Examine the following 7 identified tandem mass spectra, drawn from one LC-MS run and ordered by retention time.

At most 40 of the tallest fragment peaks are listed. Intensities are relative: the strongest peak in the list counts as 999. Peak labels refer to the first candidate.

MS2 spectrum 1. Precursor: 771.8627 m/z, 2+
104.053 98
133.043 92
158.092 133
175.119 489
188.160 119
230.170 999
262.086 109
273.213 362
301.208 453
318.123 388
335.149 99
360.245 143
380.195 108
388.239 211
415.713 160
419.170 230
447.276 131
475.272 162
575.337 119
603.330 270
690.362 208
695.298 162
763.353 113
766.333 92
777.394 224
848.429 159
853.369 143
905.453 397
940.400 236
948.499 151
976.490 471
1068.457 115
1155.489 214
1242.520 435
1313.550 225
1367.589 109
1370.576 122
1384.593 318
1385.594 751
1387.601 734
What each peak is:
104.053	M immonium
133.043	C(cam) immonium
158.092	y1-NH3
175.119	y1
230.170	cleaved tag
262.086	TC[Carbamidomethyl] internal
273.213	a1
301.208	b1
318.123	y2-NH3
335.149	y2
360.245	a2
388.239	b2
419.170	y3-NH3
447.276	a3
475.272	b3
575.337	a4
603.330	b4
690.362	b5
695.298	y6
763.353	precursor-NH3(2+)
766.333	y7
777.394	b6
848.429	b7
853.369	y8
905.453	b8
940.400	y9
948.499	a9
976.490	b9
1068.457	y10
1155.489	y11
1242.520	y12
Top candidate: [TMT6plex]-ASSQSSAGAMTC[Carbamidomethyl]R
Confidence: 99%
Modifications: a TMT 6/10/11-plex tag on the N-terminus and carbamidomethylation on C12; Calculated mass: 1541.7129 Da; Matched intensity: 74%; Protein match: Myomesin 2 (Myom2, Q14BI5); Residues the ladder does not order: M10-T11

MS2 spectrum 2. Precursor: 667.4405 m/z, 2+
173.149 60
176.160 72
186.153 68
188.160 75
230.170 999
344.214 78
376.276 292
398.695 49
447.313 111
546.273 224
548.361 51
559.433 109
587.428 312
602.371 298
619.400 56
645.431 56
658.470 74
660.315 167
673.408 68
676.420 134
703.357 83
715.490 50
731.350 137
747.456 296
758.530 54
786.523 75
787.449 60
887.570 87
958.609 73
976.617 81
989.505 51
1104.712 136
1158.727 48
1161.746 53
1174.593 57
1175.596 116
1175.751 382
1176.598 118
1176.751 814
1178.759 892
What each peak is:
230.170	cleaved tag
376.276	y1
447.313	y2
548.361	y3
559.433	a1
587.428	b1
602.371	y4-NH3
619.400	y4
658.470	b2
676.420	y5
715.490	b3
747.456	y6
758.530	a4
786.523	b4
887.570	b5
958.609	b6
Top candidate: [TMT6plex]-K[TMT6plex]AGATAK[TMT6plex]
Confidence: 99%
Modifications: a TMT 6/10/11-plex tag on the N-terminus, a TMT 6/10/11-plex tag on K1 and a TMT 6/10/11-plex tag on K7; Calculated mass: 1332.8698 Da; Matched intensity: 44%; Protein match: Troponin T, fast skeletal muscle (Tnnt3, Q9QZ47); Residues the ladder does not order: none
Probable second peptide in the scan: [TMT6plex]-NSDNAPEK[TMT6plex] (2+, m/z 666.86): b3 546.273, b4 660.315, y4 673.408, b5 731.350, y5 787.449, y7 989.505

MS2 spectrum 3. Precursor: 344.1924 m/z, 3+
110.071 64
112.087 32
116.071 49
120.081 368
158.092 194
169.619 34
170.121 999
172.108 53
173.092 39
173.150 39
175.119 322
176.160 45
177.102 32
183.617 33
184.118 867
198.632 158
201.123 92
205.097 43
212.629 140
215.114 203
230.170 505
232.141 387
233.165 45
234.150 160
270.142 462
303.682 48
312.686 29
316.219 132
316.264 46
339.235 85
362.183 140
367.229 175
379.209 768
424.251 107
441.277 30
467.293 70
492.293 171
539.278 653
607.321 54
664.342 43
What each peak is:
110.071	H immonium
112.087	R-NH3 immonium
120.081	F immonium
158.092	y1-NH3
175.119	y1
177.102	FG-CO internal
184.118	b1(2+)
205.097	FG internal
212.629	b2(2+)
215.114	y2-NH3
230.170	cleaved tag
232.141	y2
270.142	b3(2+)
339.235	a1
362.183	y3-NH3
367.229	b1
379.209	y3
424.251	b2
492.293	y4
539.278	b3
607.321	y5
664.342	y6
Top candidate: [TMT6plex]-HGDIFGR
Confidence: 99%
Modifications: a TMT 6/10/11-plex tag on the N-terminus; Calculated mass: 1029.5559 Da; Matched intensity: 73%; Protein match: Ryanodine receptor 1 (Ryr1, E9PZQ0); Residues the ladder does not order: none

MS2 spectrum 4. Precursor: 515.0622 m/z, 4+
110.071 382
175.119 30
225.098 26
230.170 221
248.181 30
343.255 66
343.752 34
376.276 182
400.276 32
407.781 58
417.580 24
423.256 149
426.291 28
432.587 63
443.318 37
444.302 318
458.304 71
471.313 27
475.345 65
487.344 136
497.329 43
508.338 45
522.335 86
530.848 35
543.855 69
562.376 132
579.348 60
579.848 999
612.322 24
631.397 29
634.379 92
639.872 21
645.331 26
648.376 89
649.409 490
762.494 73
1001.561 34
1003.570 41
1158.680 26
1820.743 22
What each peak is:
110.071	H immonium
230.170	cleaved tag
343.752	b2(2+)
376.276	y1
407.781	b3(2+)
432.587	b7(3+)
458.304	b4(2+)
475.345	y2
522.335	b5(2+)
562.376	y3
579.848	b6(2+)
631.397	y4-H2O
648.376	b7(2+)
649.409	y4
762.494	y5
1158.680	b6
Top candidate: [TMT6plex]-VK[TMT6plex]QTQDHISSVK[TMT6plex]
Confidence: 99%
Modifications: a TMT 6/10/11-plex tag on the N-terminus, a TMT 6/10/11-plex tag on K2 and a TMT 6/10/11-plex tag on K12; Calculated mass: 2056.2249 Da; Matched intensity: 68%; Residues the ladder does not order: V1-K2

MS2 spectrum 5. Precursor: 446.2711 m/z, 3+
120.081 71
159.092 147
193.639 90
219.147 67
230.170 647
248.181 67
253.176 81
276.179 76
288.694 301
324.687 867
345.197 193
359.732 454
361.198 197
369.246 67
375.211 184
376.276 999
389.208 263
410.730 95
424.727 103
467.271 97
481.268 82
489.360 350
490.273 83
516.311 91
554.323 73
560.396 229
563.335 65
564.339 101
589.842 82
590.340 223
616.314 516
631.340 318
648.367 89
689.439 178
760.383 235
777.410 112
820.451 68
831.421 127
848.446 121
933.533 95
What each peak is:
120.081	F immonium
193.639	b1(2+)
230.170	cleaved tag
324.687	b3(2+)
376.276	y1
389.208	b4(2+)
424.727	b5(2+)
481.268	b6(2+)
489.360	y2
516.311	b2-NH3
560.396	y3
631.340	b3-NH3
648.367	b3
689.439	y4
760.383	b4-NH3
777.410	b4
820.451	a5
831.421	b5-NH3
848.446	b5
933.533	y6-H2O
Top candidate: [TMT6plex]-RFDEAIK[TMT6plex]
Confidence: 85%
Modifications: a TMT 6/10/11-plex tag on the N-terminus and a TMT 6/10/11-plex tag on K7; Calculated mass: 1335.7916 Da; Matched intensity: 62%; Residues the ladder does not order: F2-D3

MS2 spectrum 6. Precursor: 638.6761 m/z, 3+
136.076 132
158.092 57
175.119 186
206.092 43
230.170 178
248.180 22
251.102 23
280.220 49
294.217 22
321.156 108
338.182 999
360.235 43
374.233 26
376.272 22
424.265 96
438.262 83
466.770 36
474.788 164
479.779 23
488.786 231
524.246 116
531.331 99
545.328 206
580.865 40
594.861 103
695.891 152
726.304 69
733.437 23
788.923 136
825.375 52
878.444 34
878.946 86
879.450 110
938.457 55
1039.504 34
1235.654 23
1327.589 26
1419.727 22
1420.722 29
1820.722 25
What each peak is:
136.076	Y immonium
158.092	y1-NH3
175.119	y1
230.170	cleaved tag
294.217	b1(2+)
321.156	y2-NH3
338.182	y2
374.233	b2(2+)
438.262	b3(2+)
479.779	b4-H2O(2+)
488.786	b4(2+)
524.246	y4
545.328	b5(2+)
594.861	b6(2+)
695.891	b8(2+)
726.304	y6
788.923	b10(2+)
825.375	y7
938.457	y8
1039.504	y9
1327.589	y11
Top candidate: [TMT6plex]-K[TMT6plex]C[Carbamidomethyl]QTLVSDADYR
Confidence: 99%
Modifications: a TMT 6/10/11-plex tag on the N-terminus, a TMT 6/10/11-plex tag on K1 and carbamidomethylation on C2; Calculated mass: 1913.0082 Da; Matched intensity: 75%; Protein match: Nebulin (Neb, A0A571BF58); Residues the ladder does not order: S7-D8, A9-D10

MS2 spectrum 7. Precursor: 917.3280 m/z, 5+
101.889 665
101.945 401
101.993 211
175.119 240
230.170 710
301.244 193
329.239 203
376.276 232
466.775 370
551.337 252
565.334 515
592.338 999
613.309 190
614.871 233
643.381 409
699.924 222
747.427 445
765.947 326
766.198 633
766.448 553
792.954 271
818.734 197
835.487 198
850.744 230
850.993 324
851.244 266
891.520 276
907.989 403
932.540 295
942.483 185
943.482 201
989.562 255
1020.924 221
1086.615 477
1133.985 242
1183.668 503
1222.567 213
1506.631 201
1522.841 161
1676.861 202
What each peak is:
230.170	cleaved tag
301.244	a1
329.239	b1
376.276	y1
466.775	y6(2+)
565.334	b6(2+)
592.338	y9(2+)
614.871	b7(2+)
643.381	b8(2+)
699.924	b9(2+)
792.954	b11(2+)
835.487	y5
932.540	y6
989.562	y7
1020.924	b23(3+)
1086.615	y8
1133.985	b26(3+)
1183.668	y9
1522.841	y12
Top candidate: [TMT6plex]-VK[TMT6plex]AENEVGIGEPSLPSRPVVAK[TMT6plex]DPIEPPGPPTNFK[TMT6plex]
Confidence: 90%
Modifications: a TMT 6/10/11-plex tag on the N-terminus, a TMT 6/10/11-plex tag on K2, a TMT 6/10/11-plex tag on K22 and a TMT 6/10/11-plex tag on K35; Calculated mass: 4581.5982 Da; Matched intensity: 50%; Protein match: Titin (Ttn, A2ASS6); Residues the ladder does not order: K2-E6, G10-E11, P12-D23, P24-E26, P31-F34

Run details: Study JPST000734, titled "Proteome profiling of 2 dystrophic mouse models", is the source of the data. Taxonomy: Mus musculus. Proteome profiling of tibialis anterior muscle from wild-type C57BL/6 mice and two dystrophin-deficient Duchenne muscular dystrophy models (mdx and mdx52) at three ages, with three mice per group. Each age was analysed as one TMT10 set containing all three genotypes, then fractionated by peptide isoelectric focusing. Sample details: strain: C57BL/6 background; material: tibialis anterior muscle; health: mixed: healthy and Duchenne muscular dystrophy models; time: 16 weeks of age; multiplexed genotypes: wild type, mdx, mdx52 (3 mice each). Protease: trypsin. MS2 spectra: HCD, acquired on Q Exactive.